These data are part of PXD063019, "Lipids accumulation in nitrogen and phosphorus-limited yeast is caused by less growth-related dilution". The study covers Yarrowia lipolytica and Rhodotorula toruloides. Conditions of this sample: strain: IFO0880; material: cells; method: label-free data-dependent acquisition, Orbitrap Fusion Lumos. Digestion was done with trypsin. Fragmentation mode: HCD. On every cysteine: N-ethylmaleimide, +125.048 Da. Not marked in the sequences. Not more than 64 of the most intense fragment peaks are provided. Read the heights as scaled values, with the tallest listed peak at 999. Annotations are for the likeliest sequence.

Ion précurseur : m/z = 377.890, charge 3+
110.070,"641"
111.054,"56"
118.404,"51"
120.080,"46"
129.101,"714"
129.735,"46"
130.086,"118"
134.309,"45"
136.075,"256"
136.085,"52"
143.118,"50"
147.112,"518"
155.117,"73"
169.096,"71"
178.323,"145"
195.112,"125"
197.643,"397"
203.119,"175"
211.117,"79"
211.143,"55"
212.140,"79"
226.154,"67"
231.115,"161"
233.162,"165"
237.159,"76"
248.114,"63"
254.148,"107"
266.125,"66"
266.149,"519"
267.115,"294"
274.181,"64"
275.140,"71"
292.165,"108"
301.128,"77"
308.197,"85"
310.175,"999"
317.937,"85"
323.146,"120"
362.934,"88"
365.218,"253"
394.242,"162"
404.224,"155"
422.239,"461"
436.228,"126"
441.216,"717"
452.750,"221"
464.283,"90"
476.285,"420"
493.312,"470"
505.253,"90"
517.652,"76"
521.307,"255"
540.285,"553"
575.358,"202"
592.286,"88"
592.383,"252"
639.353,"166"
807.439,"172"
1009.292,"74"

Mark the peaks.
147.11 y_1 +K; 310.18 y_2 +Y; 441.22 y_3 +M; 540.29 y_4 +V; 639.35 y_5 +V; 807.44 y_7 +PA; 404.22 y_7²⁺; 452.75 y_8²⁺ +P; 493.31 b_5; 592.38 b_6 +V; 129.10 y_1-H2O; 130.09 y_1-NH3; 292.17 y_2-H2O; 211.14 b_2-NH3; 308.20 b_3-NH3; 476.29 b_5-NH3; 575.36 b_6-NH3; 169.10 internal-PA; 195.11 internal-PP; 203.12 internal-VM-CO; 226.15 internal-KP; 231.12 internal-VM; 266.15 internal-PPA; 365.22 internal-PPAV; 394.24 internal-KPPA; 464.28 internal-PPAVV; 136.08 immonium Y

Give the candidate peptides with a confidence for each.
VKPPAVVMYK
Confidence in the match: near certain

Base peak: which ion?
Identity of m/z 310.175: y_2 - the last 2 residues (YK), charge 1+.